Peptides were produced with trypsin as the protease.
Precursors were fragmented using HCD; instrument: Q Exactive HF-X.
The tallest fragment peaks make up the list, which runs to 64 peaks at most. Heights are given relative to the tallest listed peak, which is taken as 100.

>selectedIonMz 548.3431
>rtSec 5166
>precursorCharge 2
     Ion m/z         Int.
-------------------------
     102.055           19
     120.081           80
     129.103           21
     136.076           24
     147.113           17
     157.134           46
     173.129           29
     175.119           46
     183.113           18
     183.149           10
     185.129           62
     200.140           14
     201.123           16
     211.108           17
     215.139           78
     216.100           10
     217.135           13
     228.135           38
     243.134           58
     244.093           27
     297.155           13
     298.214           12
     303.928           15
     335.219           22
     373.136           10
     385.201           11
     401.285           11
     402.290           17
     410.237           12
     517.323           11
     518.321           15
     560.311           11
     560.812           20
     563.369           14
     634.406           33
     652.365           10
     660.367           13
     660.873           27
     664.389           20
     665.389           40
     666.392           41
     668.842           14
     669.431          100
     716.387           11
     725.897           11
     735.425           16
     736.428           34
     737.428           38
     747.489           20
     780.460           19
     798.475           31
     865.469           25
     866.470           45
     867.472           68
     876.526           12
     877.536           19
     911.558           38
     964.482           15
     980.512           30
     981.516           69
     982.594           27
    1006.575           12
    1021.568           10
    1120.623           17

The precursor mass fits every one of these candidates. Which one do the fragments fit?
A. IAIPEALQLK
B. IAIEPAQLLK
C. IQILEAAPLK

B - IAIEPAQLLK. In terms of matched b and y ions, the counts are 6 for A, 8 for B and 2 for C.

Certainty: 99%
Interpreted peaks: y6 = 669.43; b2 = 185.13; a2 = 157.13; y8 = 911.56; y7 = 798.48; y9 = 982.59; y6++ = 335.22; y1-H2O = 129.10; Imm-E = 102.06; y7-H2O = 780.46; y1 = 147.11; int. PAQ = 297.16; b3 = 298.21